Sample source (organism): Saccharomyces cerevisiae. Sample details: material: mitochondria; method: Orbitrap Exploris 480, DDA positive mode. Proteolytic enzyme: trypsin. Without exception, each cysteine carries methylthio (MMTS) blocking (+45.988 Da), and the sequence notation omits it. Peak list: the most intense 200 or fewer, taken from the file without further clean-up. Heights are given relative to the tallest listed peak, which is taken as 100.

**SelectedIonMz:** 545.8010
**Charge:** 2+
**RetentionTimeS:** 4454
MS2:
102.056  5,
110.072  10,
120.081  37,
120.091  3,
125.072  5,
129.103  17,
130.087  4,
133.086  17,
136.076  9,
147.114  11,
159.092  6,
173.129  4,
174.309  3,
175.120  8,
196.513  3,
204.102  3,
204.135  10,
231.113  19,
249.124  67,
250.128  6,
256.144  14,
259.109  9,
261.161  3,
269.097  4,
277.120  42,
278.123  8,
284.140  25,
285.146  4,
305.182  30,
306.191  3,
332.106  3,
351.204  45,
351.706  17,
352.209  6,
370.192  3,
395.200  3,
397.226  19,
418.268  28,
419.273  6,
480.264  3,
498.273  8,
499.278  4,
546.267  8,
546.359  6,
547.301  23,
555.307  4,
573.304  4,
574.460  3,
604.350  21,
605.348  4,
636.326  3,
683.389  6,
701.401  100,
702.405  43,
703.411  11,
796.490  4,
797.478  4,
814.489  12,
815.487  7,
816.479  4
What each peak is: 701.401 (y6), 249.124 (a2), 351.204 (y6 2+), 702.405 (y6 isotope), 277.120 (b2), 120.081 (imm. F), 305.182 (y3), 418.268 (y4), 284.140 (int PW), 604.350 (y5), 397.226 (int LPW), 351.706 (y6 2+ isotope), 129.103 (y1-H2O), 256.144 (int PW-CO), 814.489 (y7), 147.114 (y1), 703.411 (y6 2nd isotope), 204.135 (y2), 259.109 (b2-H2O), 498.273 (int PWLT), 278.123 (b2 isotope), 815.487 (y7 isotope), 159.092 (imm. W), 352.209 (y6 2+ 2nd isotope), 683.389 (y6-H2O), 250.128 (a2 isotope), 419.273 (y4 isotope), 102.056 (a1), 499.278 (int PWLT isotope), 285.146 (int PW isotope), 130.087 (y1-NH3), 605.348 (y5 isotope), 261.161 (int FL)
Putative peptide: EFLPWLTGK
Confidence: 99%
Modifications: none | Formula: C54H79N11O13 | Monoisotopic mass: 1089.5859 Da | Precursor mass error: +1.4 ppm | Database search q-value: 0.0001 | From protein: tRNA dimethylallyltransferase (MOD5, P07884) | Position in protein: 262-270